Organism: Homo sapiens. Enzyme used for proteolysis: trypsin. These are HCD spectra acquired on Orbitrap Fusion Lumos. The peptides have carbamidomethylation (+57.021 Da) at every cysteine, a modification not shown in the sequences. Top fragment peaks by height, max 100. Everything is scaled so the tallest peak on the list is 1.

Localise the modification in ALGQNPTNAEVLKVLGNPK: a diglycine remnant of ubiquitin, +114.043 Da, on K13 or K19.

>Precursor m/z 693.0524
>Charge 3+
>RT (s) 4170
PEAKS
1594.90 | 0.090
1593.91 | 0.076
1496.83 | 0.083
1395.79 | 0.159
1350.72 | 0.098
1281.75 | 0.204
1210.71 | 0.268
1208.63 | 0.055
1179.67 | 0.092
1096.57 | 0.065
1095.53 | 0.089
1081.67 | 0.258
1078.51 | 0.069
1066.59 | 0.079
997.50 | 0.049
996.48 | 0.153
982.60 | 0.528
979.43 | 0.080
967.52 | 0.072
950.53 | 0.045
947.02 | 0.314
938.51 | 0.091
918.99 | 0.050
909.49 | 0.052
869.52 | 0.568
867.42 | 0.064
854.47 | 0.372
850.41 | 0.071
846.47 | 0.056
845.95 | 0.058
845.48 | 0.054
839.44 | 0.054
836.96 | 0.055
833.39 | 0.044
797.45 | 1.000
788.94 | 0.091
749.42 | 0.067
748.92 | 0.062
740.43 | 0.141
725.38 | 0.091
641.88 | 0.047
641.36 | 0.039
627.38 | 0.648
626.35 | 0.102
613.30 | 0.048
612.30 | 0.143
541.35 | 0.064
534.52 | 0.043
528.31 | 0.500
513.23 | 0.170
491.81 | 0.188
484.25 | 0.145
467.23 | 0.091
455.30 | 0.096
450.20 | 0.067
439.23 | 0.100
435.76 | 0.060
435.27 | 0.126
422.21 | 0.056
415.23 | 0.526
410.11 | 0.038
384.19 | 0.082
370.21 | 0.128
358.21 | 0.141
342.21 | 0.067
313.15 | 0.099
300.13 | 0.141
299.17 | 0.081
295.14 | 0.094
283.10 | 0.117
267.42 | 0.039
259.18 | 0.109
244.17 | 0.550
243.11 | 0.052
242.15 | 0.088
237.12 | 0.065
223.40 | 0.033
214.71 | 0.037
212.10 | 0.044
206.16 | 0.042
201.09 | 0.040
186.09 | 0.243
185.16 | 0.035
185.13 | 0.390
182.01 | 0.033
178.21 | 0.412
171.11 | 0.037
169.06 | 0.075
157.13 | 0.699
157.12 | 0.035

The fragment evidence, y2 at 244.17, y4 at 415.23 and y6 at 627.38, agrees with K13 but not with K19. K13 carries the modification: ALGQNPTNAEVLK(gg)VLGNPK.

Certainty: very high, 99%
Identified fragments: 157.13: a2; 171.11: int. LG; 185.13: b2; 186.09: int. GQ; 201.09: int. AE; 212.10: int. NP; 242.15: b3; 243.11: int. QN; 244.17: y2; 295.14: int. NPT-H2O; 299.17: int. LGQ; 300.13: int. GQN; 313.15: int. NPT; 342.21: a4; 358.21: y3; 370.21: b4; 384.19: int. PTNA; 415.23: y4; 435.27: y7(2+); 455.30: int. VLK(gg); 467.23: b5-NH3; 484.25: b5; 491.81: y8(2+); 513.23: int. PTNAE; 528.31: y5; 541.35: y9(2+); 612.30: int. PTNAEV; 627.38: y6; 748.92: y13(2+); 749.42: y13(2+)+i; 788.94: y14-NH3(2+); 797.45: y14(2+); 845.48: y15-H2O(2+); 845.95: y15-NH3(2+); 850.41: b9-NH3; 854.47: y15(2+); 869.52: y7; 909.49: y16-H2O(2+); 938.51: y17-NH3(2+); 947.02: y17(2+); 982.60: y8; 996.48: b10; 1078.51: b11-NH3; 1081.67: y9; 1095.53: b11; 1208.63: b12; 1210.71: y10; 1281.75: y11; 1395.79: y12; 1496.83: y13; 1593.91: y14; 1594.90: y14+i